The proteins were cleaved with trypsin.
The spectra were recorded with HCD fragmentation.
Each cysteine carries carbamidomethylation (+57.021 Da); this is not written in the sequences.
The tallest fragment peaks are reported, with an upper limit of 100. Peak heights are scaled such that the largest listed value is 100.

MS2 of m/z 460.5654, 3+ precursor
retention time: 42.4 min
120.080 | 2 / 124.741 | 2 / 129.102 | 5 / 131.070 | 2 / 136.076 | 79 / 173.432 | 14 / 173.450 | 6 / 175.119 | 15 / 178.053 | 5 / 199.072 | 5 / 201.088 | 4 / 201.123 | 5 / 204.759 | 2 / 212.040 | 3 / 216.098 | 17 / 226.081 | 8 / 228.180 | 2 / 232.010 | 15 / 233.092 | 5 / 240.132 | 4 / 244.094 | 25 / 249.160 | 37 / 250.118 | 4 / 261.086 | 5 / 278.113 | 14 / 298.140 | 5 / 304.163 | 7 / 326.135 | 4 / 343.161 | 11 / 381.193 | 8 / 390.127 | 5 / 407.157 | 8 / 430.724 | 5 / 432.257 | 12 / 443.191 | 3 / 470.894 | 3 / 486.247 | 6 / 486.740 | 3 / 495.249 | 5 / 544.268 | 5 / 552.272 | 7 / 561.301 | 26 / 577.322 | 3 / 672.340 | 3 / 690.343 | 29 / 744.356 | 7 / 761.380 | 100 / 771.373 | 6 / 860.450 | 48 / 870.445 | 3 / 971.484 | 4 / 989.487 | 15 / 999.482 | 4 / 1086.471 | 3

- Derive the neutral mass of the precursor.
  M = (m/z − 1.00728) × 3 = 1378.674 Da.

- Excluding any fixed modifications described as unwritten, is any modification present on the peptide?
  Negative.

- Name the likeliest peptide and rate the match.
  * LYNEVAEEKER | firm

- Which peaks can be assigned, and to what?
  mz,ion
136.076,imm Y
175.119,y1
201.088,AE internal
216.098,NE-CO internal
226.081,NE-H2O internal
244.094,NE internal
249.160,a2
250.118,YN-CO internal
278.113,YN internal
304.163,y2
343.161,NEV internal
381.193,y6++
407.157,YNE internal
430.724,y7++
432.257,y3
486.247,y8-H2O++
486.740,y8-NH3++
495.249,y8++
544.268,y4-NH3
552.272,y9++
561.301,y4
672.340,b6-H2O
690.343,b6
744.356,y6-NH3
761.380,y6
860.450,y7
971.484,y8-H2O
989.487,y8